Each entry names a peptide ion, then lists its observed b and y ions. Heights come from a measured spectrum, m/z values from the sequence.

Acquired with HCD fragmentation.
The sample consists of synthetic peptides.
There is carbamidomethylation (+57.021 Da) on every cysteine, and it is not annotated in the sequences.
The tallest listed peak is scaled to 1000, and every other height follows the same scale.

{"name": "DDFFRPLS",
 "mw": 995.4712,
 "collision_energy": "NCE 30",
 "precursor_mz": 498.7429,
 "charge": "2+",
 "mz": [106.050, 219.134, 231.061, 316.187, 341.153, 378.130, 383.716, 389.680, 446.222, 472.288, 619.356, 681.299, 766.425, 881.452, 891.436],
 "i": [150, 20, 330, 120, 20, 80, 80, 50, 40, 420, 1000, 180, 650, 20, 80],
 "assignment": ["y1", "y2", "b2", "y3", "b5++", "b3", "y6++", "b6++", "b7++", "y4", "y5", "b5", "y6", "y7", "b7"]}

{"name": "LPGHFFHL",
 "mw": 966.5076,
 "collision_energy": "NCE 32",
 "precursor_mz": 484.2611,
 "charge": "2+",
 "mz": [132.102, 211.144, 268.166, 269.161, 350.682, 379.193, 405.224, 416.229, 418.714, 427.719, 563.298, 699.361, 700.357, 757.378, 836.420, 854.431],
 "i": [90, 50, 10, 260, 260, 140, 70, 140, 120, 1000, 170, 50, 130, 320, 40, 230],
 "assignment": ["y1", "b2", "b3", "y2", "y5++", "y6++", "b4", "y3", "b7++", "y7++", "y4", "b6", "y5", "y6", "b7", "y7"]}

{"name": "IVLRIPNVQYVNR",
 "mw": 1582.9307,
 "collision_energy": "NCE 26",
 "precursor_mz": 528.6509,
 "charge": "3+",
 "mz": [175.119, 213.160, 276.150, 289.162, 340.180, 346.745, 388.230, 389.714, 403.766, 453.300, 482.345, 495.262, 517.329, 551.294, 595.429, 629.854, 679.352, 686.396, 735.931, 778.421, 806.525, 905.593, 989.516, 1033.652],
 "i": [20, 160, 20, 40, 10, 10, 100, 20, 60, 60, 30, 30, 20, 340, 60, 40, 220, 1000, 280, 30, 210, 80, 10, 30],
 "assignment": ["y1", "b2", "y4++", "y2", "y5++", "b6++", "y3", "y6++", "b7++", "b8++", "b4", "y8++", "b9++", "y4", "b5", "y10++", "y5", "y11++", "y12++", "y6", "b7", "b8", "y8", "b9"]}

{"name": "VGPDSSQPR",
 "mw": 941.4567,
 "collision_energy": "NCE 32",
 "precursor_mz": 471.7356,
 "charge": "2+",
 "mz": [157.097, 175.119, 272.172, 369.177, 393.691, 400.230, 422.201, 487.262, 574.294, 671.299, 689.321, 786.374, 843.396],
 "i": [60, 20, 170, 10, 1000, 50, 240, 210, 480, 50, 520, 160, 290],
 "assignment": ["b2", "y1", "y2", "b4", "y7++", "y3", "y8++", "y4", "y5", "b7", "y6", "y7", "y8"]}

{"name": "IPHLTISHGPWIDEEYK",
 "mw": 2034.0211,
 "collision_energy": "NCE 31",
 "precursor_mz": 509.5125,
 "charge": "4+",
 "mz": [147.113, 211.144, 310.176, 342.148, 348.203, 398.690, 413.893, 439.219, 450.259, 461.287, 478.769, 527.296, 540.256, 562.335, 568.261, 568.767, 608.969, 620.335, 630.312, 637.296, 641.320, 676.877, 680.812, 683.288, 734.391, 737.354, 762.451, 787.878, 796.372, 798.912, 844.420, 899.510, 912.949, 956.531, 982.452, 1079.504, 1136.526],
 "i": [160, 60, 480, 50, 140, 20, 60, 150, 20, 40, 170, 100, 60, 60, 310, 30, 210, 430, 10, 60, 370, 30, 70, 1000, 30, 40, 20, 100, 150, 10, 200, 30, 30, 40, 50, 80, 90],
 "assignment": ["y1", "b2", "y2", "y5++", "b3", "y6++", "b11+++", "y3", "b8++", "b4", "b9++", "b10++", "y8++", "b5", "y4", "y9++", "y15+++", "b11++", "b16+++", "y10++", "y16+++", "b12++", "y11++", "y5", "b13++", "y12++", "b7", "y13++", "y6", "b14++", "y14++", "b8", "y15++", "b9", "y7", "y8", "y9"]}

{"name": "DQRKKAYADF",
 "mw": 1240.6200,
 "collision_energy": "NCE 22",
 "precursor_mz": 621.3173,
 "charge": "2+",
 "mz": [166.086, 281.113, 352.150, 445.746, 481.264, 515.214, 528.289, 538.778, 563.804, 586.251, 656.384, 714.346, 727.421, 890.484, 961.521],
 "i": [10, 20, 20, 60, 260, 20, 30, 750, 1000, 20, 50, 20, 30, 20, 20],
 "assignment": ["y1", "y2", "y3", "b7++", "b8++", "y4", "b4", "b9++", "y9++", "y5", "b5", "y6", "b6", "b7", "b8"]}

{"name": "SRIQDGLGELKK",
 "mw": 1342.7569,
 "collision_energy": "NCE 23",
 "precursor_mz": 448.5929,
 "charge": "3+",
 "mz": [147.113, 194.650, 243.145, 244.140, 259.171, 275.208, 287.682, 300.659, 329.169, 344.224, 357.224, 372.734, 385.711, 388.292, 414.222, 430.248, 478.743, 485.283, 517.334, 550.819, 574.356, 599.333, 600.310, 657.331, 687.440, 744.461, 770.416, 827.437, 859.488, 956.480, 1069.564],
 "i": [80, 10, 40, 30, 10, 40, 240, 50, 150, 80, 50, 290, 90, 80, 20, 50, 10, 50, 60, 20, 1000, 20, 210, 740, 110, 70, 120, 40, 70, 50, 50],
 "assignment": ["y1", "y3++", "b4++", "b2", "y4++", "y2", "y5++", "b5++", "b6++", "y6++", "b3", "y7++", "b7++", "y3", "b8++", "y8++", "b9++", "b4", "y4", "y10++", "y5", "b11++", "b5", "b6", "y6", "y7", "b7", "b8", "y8", "b9", "b10"]}

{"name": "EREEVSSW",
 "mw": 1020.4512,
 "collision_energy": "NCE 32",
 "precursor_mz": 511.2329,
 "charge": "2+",
 "mz": [205.097, 286.151, 292.129, 379.161, 415.194, 544.236, 643.305, 730.337, 817.369],
 "i": [1000, 40, 540, 50, 60, 640, 470, 590, 620],
 "assignment": ["y1", "b2", "y2", "y3", "b3", "b4", "b5", "b6", "b7"]}

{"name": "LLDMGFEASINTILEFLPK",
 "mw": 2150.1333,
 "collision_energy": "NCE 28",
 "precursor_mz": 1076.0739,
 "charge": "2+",
 "mz": [147.113, 227.175, 244.166, 342.202, 357.250, 473.243, 504.318, 530.264, 633.361, 677.333, 746.445, 806.375, 877.412, 905.476, 960.576, 962.990, 964.444, 1019.532, 1074.619, 1187.703, 1274.735, 1345.773, 1474.815, 1621.884, 1678.905],
 "i": [70, 170, 900, 1000, 320, 70, 250, 170, 240, 260, 340, 220, 180, 20, 150, 30, 100, 40, 670, 360, 840, 690, 520, 160, 220],
 "assignment": ["y1", "b2", "y2", "b3", "y3", "b4", "y4", "b5", "y5", "b6", "y6", "b7", "b8", "y16++", "y8", "y17++", "b9", "y18++", "y9", "y10", "y11", "y12", "y13", "y14", "y15"]}